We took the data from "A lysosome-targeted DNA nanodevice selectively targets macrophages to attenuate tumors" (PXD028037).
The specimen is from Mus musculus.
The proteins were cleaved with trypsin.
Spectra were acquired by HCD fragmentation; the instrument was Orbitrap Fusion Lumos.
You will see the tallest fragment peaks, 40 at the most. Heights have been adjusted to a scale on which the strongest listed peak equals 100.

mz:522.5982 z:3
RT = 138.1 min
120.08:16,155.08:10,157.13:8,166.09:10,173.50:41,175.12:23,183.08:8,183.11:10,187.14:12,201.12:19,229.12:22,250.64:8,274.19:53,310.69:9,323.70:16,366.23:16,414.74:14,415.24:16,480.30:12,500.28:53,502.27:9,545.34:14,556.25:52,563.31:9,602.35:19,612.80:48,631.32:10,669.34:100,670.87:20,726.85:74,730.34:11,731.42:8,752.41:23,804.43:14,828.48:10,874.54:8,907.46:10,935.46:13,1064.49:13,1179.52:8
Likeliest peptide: not identified